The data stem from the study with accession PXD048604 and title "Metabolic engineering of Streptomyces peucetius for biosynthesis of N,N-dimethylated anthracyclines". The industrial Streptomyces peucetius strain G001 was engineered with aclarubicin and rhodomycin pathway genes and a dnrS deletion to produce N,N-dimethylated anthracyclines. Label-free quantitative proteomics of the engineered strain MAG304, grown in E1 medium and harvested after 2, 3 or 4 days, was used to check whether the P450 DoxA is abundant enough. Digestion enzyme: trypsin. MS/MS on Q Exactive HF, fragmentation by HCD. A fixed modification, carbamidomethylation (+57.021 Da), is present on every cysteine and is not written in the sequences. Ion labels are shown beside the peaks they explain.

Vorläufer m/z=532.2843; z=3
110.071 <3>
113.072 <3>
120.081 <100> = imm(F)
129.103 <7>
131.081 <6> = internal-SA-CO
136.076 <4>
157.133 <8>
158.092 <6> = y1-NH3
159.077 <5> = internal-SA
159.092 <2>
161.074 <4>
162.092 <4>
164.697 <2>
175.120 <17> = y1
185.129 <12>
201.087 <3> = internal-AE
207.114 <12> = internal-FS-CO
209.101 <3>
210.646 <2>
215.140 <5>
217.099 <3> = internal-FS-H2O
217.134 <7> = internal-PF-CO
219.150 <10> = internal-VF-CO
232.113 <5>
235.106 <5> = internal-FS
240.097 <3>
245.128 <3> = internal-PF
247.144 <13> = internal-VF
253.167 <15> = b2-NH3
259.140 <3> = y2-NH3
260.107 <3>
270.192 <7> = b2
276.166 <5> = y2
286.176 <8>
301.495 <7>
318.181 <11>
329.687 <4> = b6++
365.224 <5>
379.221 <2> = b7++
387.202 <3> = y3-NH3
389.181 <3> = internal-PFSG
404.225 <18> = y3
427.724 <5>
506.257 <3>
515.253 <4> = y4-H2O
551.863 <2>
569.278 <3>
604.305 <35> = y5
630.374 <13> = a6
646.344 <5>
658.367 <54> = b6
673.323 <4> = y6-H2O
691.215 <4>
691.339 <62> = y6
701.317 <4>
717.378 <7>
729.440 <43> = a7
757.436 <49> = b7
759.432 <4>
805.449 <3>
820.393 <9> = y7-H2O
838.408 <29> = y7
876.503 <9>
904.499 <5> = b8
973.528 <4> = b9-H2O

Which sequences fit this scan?
LRPFSGVFSAEQTR 0.99

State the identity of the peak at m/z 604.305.
The peak at m/z 604.305 is assigned to y5, which represents the last 5 residues (AEQTR), charge 1+.

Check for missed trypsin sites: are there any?
The peptide contains none.